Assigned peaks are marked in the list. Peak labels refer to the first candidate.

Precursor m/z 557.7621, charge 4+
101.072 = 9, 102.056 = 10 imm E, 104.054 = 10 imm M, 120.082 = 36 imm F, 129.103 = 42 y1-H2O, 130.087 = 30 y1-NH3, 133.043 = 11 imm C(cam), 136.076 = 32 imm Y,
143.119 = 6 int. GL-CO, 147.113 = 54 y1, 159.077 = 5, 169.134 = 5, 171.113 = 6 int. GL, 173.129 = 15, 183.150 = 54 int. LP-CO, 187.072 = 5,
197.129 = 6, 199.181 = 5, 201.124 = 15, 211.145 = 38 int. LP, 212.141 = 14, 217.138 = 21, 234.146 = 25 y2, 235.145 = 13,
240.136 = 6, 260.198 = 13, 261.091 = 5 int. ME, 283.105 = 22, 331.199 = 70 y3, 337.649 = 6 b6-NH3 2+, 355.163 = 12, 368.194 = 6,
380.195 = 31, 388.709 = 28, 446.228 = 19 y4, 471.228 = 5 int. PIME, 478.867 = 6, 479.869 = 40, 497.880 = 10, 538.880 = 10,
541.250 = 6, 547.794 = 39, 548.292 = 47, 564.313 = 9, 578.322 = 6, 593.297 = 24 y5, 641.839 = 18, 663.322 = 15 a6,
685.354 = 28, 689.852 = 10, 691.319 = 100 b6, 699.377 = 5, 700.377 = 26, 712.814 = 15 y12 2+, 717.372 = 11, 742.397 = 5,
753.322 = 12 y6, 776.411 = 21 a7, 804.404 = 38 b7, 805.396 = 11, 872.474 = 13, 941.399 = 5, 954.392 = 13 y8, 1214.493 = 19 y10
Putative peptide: YREANGLPIMESNC(cam)FDPSK (0.99)
PTMs: carbamidomethylation on C14 | Formula: C95H146N26O32S2 | Theoretical neutral mass: 2227.0038 Da | Error: +6.9 ppm | Backbone bonds with an ion: 10 of 18 | Precursor neutral mass: 2227.019 Da

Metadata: The biological source of the sample is Homo sapiens. Conditions of this sample: material: colorectal tissue, microdissected cells (FFPE); clinical group: adenoma. The sample was digested using trypsin. Fragmentation technique: HCD.